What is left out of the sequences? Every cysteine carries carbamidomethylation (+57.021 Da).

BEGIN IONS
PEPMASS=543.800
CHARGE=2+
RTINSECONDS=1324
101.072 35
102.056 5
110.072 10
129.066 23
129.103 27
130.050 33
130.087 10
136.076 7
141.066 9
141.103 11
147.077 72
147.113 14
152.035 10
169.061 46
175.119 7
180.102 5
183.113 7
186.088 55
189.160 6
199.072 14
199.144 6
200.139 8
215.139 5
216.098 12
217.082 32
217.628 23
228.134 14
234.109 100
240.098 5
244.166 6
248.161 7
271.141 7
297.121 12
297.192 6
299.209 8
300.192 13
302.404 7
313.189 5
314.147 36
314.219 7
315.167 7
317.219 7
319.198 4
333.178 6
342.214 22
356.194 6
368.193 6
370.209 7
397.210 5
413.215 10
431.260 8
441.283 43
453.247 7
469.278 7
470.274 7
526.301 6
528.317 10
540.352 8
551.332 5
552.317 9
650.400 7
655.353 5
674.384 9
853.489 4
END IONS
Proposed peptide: GQQVK[GG]VVSQ (very strong, 99%)
Calculated mass: 1085.5829 Da; Explained intensity: 67%; Bond coverage: 7 of 8; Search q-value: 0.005; Organism: Homo sapiens; Neutral mass: 1085.585 Da; Order not shown by the fragments: G1-Q2
Peak assignments: 101.072 is imm Q; 129.066 is y1-H2O; 130.050 is y1-NH3; 147.077 is y1; 169.061 is b2-NH3; 186.088 is b2; 199.144 is internal-VV; 200.139 is internal-QV-CO; 216.098 is y2-H2O; 217.082 is y2-NH3; 228.134 is internal-QV; 234.109 is y2; 297.121 is b3-NH3; 314.147 is b3; 314.219 is internal-VK[GG]-CO; 315.167 is y3-H2O; 333.178 is y3; 342.214 is internal-VK[GG]; 356.194 is internal-QQV; 413.215 is b4; 441.283 is internal-VK[GG]V; 470.274 is internal-QVK[GG]; 528.317 is internal-K[GG]VVS; 540.352 is internal-VK[GG]VV; 655.353 is b5; 674.384 is y5; 853.489 is b7

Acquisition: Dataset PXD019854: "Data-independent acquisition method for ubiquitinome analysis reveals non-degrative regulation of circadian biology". The sample derives from Homo sapiens. Lysis in SDC buffer, reduction/alkylation, trypsin/LysC digestion; basic reversed-phase fractionation into 96 fractions concatenated into pools; K-ε-GG antibody diGly enrichment; nanoLC (50 cm C18) on Q Exactive HF-X, DDA Top12 HCD for library. The sample: strain: U2OS; material: cells; treatment: MG132 (proteasome inhibitor); dose: 10 µM; time: 4 h; medium: DMEM with 10% fetal bovine serum; extract: diGly (K-ε-GG) antibody enrichment; fraction: pool P1. Protease for the digest: trypsin. Fragmentation = HCD.